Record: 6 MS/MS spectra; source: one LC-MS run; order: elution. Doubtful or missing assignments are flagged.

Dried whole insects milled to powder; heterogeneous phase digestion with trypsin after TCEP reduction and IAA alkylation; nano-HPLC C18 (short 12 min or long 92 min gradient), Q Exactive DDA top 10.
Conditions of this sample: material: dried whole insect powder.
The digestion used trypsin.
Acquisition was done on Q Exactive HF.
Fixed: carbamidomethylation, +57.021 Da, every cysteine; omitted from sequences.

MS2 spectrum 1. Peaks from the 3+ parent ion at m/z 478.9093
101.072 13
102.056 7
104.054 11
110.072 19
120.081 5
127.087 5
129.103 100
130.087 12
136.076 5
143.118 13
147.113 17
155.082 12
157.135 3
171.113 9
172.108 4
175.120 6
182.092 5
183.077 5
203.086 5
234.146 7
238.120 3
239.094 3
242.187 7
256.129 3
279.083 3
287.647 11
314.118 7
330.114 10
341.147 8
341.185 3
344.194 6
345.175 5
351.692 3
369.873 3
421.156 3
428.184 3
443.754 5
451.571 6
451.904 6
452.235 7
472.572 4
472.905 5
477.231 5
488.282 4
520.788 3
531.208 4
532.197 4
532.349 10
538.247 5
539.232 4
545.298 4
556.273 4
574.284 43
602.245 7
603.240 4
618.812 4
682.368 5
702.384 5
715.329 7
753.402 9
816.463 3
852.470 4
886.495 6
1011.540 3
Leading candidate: QAM[Oxidation]MAALKPDQSK
Match probability: 55%
Next best: QAMM[Oxidation]AALKPDQSK - 45%
The site of the modification is ambiguous.
Peak identities under the best match: y1-H2O = 129.103 | y5 = 574.284 | y1 = 147.113 | a1 = 101.072 | y1-NH3 = 130.087 | y5^2 = 287.647 | Imm-M = 104.054 | b3-NH3 = 330.114 | PDQ internal = 341.147 | b6-H2O = 602.245 | y2 = 234.146 | b7-H2O = 715.329 | y3-H2O = 344.194 | y8 = 886.495 | p-H2O^3 = 472.905 | b2-NH3 = 183.077 | y8^2 = 443.754 | y3-NH3 = 345.175 | y6 = 702.384 | y4 = 477.231 | b2-H2O = 182.092 | b5-H2O = 531.208 | b5-NH3 = 532.197 | a2 = 172.108 | y5-H2O = 556.273 | y6^2 = 351.692 | AM[Oxidation]MA internal = 421.156 | KPD internal = 341.185

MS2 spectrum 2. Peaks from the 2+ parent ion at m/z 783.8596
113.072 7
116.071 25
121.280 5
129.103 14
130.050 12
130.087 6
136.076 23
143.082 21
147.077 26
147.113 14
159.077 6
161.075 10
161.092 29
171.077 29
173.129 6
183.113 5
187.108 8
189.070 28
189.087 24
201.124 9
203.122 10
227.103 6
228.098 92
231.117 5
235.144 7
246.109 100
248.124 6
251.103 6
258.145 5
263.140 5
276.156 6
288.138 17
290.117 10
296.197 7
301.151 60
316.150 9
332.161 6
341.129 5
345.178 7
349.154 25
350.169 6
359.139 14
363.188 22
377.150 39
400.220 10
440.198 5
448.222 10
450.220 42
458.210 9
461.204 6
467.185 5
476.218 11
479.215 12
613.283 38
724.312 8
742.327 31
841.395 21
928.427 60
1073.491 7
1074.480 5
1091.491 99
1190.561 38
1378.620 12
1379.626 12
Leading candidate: STGMVYSVEYSSEK
Match probability: 99%
Peak identities: b3 = 246.109 | y9 = 1091.491 | b3-H2O = 228.098 | y8 = 928.427 | y4 = 450.220 | b4 = 377.150 | y10 = 1190.561 | y5 = 613.283 | y6 = 742.327 | a2 = 161.092 | b2-H2O = 171.077 | GM internal = 189.070 | a4 = 349.154 | b2 = 189.087 | Imm-Y = 136.076 | y3 = 363.188 | y7 = 841.395 | GMV internal = 288.138 | y1 = 147.113 | y1-H2O = 129.103 | b4-H2O = 359.139 | y12 M+1 = 1379.626 | y12 = 1378.620 | YSVE internal = 479.215 | b5 = 476.218 | TGM internal = 290.117 | a5 = 448.222 | MV-CO internal = 203.122 | GM-CO internal = 161.075 | SVE internal = 316.150 | b5-H2O = 458.210 | SV internal = 187.108 | y6-H2O = 724.312 | VY-CO internal = 235.144 | y3-H2O = 345.178 | VYS internal = 350.169 | y2 = 276.156 | VYS-H2O internal = 332.161 | y1-NH3 = 130.087 | YS internal = 251.103 | TG internal = 159.077 | y2-H2O = 258.145 | MV internal = 231.117 | VY internal = 263.140

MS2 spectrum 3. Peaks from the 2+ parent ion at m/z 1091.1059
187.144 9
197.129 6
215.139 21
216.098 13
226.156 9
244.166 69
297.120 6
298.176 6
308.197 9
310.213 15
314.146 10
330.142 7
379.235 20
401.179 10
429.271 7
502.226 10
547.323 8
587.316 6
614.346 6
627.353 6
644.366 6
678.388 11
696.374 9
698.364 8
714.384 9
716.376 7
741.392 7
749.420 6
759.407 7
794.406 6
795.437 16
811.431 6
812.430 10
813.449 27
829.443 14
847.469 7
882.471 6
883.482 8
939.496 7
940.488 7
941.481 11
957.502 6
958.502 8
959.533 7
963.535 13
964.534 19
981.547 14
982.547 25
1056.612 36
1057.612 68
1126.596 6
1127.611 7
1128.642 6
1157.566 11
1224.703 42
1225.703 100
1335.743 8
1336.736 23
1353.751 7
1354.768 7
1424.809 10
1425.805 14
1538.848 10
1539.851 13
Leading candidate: LTLTSQNAQPAPPLASFTVPK
Match probability: 90%
Peak identities: y2 = 244.166 | y12 = 1224.703 | y10 = 1056.612 | b2 = 215.139 | APPL internal = 379.235 | b3-H2O = 310.213 | b8 = 829.443 | y6 = 678.388 | SQNA internal = 401.179 | QNA internal = 314.146 | y2-H2O = 226.156 | a2 = 187.144 | PPL internal = 308.197 | PAPPLA internal = 547.323 | y13-NH3 = 1335.743 | b9-H2O = 939.496 | b4 = 429.271 | SQN internal = 330.142 | TVP internal = 298.176 | b2-H2O = 197.129 | y7 = 749.420 | b9 = 957.502 | b8-H2O = 811.431 | b6 = 644.366

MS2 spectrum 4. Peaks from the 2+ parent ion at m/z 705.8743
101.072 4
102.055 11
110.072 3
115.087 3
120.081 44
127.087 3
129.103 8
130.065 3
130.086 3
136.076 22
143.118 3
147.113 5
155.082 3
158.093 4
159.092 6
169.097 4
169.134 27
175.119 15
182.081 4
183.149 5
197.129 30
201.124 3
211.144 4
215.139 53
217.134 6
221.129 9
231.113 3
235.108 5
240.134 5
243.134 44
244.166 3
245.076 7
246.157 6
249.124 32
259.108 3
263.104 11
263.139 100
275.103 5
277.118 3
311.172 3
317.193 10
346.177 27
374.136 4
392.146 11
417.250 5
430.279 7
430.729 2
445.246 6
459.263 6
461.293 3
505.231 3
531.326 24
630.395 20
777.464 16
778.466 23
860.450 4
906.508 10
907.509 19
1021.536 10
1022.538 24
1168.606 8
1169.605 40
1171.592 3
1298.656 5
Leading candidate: LEFDEFVTLAAR
Match probability: 99%
Peak identities: a2 = 215.139 | Imm-F = 120.081 | b2 = 243.134 | y5 = 531.326 | y6 = 630.395 | y7 = 777.464 | y1 = 175.119 | EFD internal = 392.146 | Imm-E = 102.055 | y9 = 1021.536 | y8 = 906.508 | y3 = 317.193 | y10 = 1168.606 | y4 = 430.279 | y2 = 246.157 | y8-NH3^2 = 445.246 | EFD-H2O internal = 374.136 | y1-NH3 = 158.093 | b4 = 505.231

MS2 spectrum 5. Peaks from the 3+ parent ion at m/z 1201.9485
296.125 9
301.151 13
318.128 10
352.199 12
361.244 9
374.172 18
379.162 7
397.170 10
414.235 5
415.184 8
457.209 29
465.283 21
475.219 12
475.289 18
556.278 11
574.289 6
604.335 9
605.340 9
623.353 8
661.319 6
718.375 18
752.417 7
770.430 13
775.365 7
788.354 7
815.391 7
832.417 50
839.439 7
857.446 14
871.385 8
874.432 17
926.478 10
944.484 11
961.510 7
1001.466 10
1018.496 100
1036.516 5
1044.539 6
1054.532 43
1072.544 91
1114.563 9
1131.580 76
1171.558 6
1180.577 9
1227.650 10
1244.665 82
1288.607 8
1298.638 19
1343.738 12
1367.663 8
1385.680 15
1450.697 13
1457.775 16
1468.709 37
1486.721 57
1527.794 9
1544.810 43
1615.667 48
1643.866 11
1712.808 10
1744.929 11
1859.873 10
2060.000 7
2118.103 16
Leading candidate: HTIIGTFSSQPESTPEFTVSNVIIWNNENTLK
Match probability: 99%
Peak identities: y8 = 1018.496 | b10 = 1072.544 | y10 = 1244.665 | y9 = 1131.580 | b14 = 1486.721 | y7 = 832.417 | b10-H2O = 1054.532 | y13 = 1544.810 | b14-H2O = 1468.709 | b4 = 465.283 | b12 = 1298.638 | y6 = 718.375 | PEF internal = 374.172 | y4 = 475.289 | y18 = 2118.103 | y12 = 1457.775 | b13 = 1385.680 | b8 = 857.446 | VSN internal = 301.151 | TPEF internal = 475.219 | y11 = 1343.738 | b3 = 352.199 | y15 = 1744.929 | y14 = 1643.866 | b9 = 944.484 | y8-NH3 = 1001.466 | b16 = 1712.808 | b9-H2O = 926.478 | b17 = 1859.873 | y10-NH3 = 1227.650 | EST internal = 318.128 | b22^2 = 1180.577 | y13-NH3 = 1527.794 | y3 = 361.244 | b6-H2O = 605.340 | y9-NH3 = 1114.563 | y5 = 604.335 | b13-H2O = 1367.663 | PEST internal = 415.184 | b6 = 623.353 | b8-H2O = 839.439 | b19 = 2060.000 | y7-NH3 = 815.391 | b7-H2O = 752.417 | PEFTV internal = 574.289 | PEFTVS internal = 661.319 | SNVI internal = 414.235

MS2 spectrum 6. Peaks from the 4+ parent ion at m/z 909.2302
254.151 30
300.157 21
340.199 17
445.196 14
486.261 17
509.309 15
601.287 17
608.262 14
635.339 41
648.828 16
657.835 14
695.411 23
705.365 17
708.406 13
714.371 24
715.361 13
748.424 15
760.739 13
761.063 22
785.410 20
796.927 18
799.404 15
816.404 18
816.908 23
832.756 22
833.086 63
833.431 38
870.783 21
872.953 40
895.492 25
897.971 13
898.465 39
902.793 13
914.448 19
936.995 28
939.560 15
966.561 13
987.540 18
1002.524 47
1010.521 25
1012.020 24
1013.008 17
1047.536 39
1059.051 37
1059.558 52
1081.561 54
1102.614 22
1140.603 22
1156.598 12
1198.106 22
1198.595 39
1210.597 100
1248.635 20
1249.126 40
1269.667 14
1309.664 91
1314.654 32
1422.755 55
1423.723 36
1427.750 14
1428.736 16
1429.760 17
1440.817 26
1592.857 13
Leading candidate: GTISSEGTPNKLELIADLSDGLLVEADFISESGKK
Match probability: 90%
Peak identities: y11 = 1210.597 | y12 = 1309.664 | y13 = 1422.755 | y10 = 1081.561 | y6 = 635.339 | y20^2 = 1047.536 | b13 = 1314.654 | b3-H2O = 254.151 | y8 = 895.492 | y9 = 1010.521 | y19^2 = 1012.020 | b14^2 = 714.371 | PNKLEL internal = 695.411 | IAD internal = 300.157 | y15^2 = 796.927 | b14-H2O^2 = 705.365 | b20-NH3^2 = 1013.008 | PNK internal = 340.199 | b13-H2O^2 = 648.828 | y7 = 748.424 | b13^2 = 657.835 | b14 = 1427.750 | y17^2 = 897.971 | y15 = 1592.857